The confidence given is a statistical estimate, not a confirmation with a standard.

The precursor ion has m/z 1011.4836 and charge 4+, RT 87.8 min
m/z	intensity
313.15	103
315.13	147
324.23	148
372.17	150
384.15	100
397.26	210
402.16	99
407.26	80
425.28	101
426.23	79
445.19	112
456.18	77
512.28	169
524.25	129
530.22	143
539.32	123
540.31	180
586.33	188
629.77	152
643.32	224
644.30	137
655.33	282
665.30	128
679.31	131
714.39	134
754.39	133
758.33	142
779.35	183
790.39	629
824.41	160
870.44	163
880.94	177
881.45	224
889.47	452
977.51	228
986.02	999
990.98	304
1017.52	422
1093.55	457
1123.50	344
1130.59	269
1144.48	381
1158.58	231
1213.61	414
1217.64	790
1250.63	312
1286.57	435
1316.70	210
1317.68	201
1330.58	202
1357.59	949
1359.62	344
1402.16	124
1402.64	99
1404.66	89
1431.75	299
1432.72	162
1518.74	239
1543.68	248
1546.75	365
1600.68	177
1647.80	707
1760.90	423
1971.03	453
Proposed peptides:
- VNPSQTHNNMYAWGQESGAPILTDDVSLQVFMDHLK (prob. 99%)
PTMs: none | Formula: C177H268N48O57S2 | Error: +1.6 ppm | Explained intensity: 73% | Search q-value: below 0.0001
Interpreted peaks: internal-PSQ = 313.15 | internal-GQE = 315.13 | internal-PIL = 324.23 | internal-WGQ = 372.17 | y3 = 397.26 | internal-GQES = 402.16 | internal-PILT = 425.28 | internal-LTDD = 445.19 | y4 = 512.28 | y5 = 643.32 | internal-PILTDD = 655.33 | internal-PSQTHN = 665.30 | b12++ = 679.31 | y6 = 790.39 | y14++ = 824.41 | y15++ = 880.94 | y15++ 13C = 881.45 | y7 = 889.47 | y17-NH3++ = 977.51 | y17++ = 986.02 | y8 = 1017.52 | y20++ = 1093.55 | b10 = 1123.50 | y9 = 1130.59 | y22-NH3++ = 1213.61 | y10 = 1217.64 | y23++ = 1250.63 | b11 = 1286.57 | y11 = 1316.70 | b12 = 1357.59 | b26-H2O++ = 1404.66 | y12 = 1431.75 | b13 = 1543.68 | y13 = 1546.75 | b14 = 1600.68 | y14 = 1647.80 | y15 = 1760.90 | y17 = 1971.03

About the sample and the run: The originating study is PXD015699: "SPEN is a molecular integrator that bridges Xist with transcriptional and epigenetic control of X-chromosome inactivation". Taxon: Mus musculus. Sample conditions: material: nuclear extract; extract: GFP-trap immunoprecipitate. For digestion, trypsin was used. Spectra were recorded on Q Exactive HF-X using HCD fragmentation.